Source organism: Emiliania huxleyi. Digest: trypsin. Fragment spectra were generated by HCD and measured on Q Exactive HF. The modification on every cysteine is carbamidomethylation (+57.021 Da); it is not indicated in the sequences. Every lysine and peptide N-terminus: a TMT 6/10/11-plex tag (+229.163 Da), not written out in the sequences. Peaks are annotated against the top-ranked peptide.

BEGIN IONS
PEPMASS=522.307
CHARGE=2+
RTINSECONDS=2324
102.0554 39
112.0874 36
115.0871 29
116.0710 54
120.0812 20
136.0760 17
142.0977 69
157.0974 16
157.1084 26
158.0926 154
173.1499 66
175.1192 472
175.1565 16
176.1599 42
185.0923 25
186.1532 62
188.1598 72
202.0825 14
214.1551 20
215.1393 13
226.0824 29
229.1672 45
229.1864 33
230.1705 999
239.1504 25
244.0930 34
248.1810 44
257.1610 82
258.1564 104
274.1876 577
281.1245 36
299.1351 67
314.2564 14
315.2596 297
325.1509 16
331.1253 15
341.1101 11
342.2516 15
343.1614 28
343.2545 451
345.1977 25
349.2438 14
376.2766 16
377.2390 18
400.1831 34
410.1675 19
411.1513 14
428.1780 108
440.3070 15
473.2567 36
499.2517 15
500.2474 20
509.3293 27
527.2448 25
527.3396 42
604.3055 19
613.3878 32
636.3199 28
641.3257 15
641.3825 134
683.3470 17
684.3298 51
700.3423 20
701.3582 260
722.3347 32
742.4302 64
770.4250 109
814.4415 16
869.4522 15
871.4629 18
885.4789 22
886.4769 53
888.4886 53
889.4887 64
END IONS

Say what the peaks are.
175.1192 y_1 +R, 274.1876 y_2 +V, 604.3055 y_5 +SNE, 701.3582 y_6 +P, 343.2545 b_1 +L, 440.3070 b_2 +P, 527.3396 b_3 +S, 641.3825 b_4 +N, 770.4250 b_5 +E, 157.1084 y_1-H2O, 158.0926 y_1-NH3, 257.1610 y_2-NH3, 500.2474 y_4-NH3, 683.3470 y_6-H2O, 684.3298 y_6-NH3, 509.3293 b_3-H2O, 315.2596 a_1, 613.3878 a_4, 742.4302 a_5, 157.0974 PS-CO internal, 185.0923 PS internal, 202.0825 SN internal, 226.0824 NE-H2O internal, 244.0930 NE internal, 281.1245 PSN-H2O internal, 299.1351 PSN internal, 325.1509 NEV-H2O internal, 331.1253 SNE internal, 343.1614 NEV internal, 428.1780 PSNE internal, 527.2448 PSNEV internal, 102.0554 imm E, 112.0874 imm R-NH3, 230.1705 whole tag

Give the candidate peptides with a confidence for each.
LPSNEVR (99%)

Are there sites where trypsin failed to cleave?
It has none.